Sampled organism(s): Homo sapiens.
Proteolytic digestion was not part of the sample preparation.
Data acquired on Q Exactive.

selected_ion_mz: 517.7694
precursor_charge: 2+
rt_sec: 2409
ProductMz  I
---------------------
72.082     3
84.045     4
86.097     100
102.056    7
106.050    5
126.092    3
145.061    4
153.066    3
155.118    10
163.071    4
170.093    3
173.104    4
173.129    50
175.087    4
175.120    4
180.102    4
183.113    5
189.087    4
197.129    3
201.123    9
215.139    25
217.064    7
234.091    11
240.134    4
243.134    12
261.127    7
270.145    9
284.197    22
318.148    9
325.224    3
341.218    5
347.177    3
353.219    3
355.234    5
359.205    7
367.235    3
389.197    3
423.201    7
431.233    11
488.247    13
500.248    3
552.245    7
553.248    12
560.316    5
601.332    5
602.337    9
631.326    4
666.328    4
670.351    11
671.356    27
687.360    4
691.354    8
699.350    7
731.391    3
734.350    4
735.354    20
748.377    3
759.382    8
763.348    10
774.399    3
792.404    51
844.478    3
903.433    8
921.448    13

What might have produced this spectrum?
1. LETMRQLGS (99%)

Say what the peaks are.
y1 = 106.05, y2 = 163.07, y5 = 560.32, y6 = 691.35, y7 = 792.40, y8 = 921.45, b2 = 243.13, b5 = 631.33, b6 = 759.38, y2-H2O = 145.06, y7-H2O = 774.40, y8-H2O = 903.43, a2 = 215.14, a6 = 731.39, internal-TMR = 389.20, imm(E-H2O) = 84.05, imm(L/I) = 86.10, imm(E) = 102.06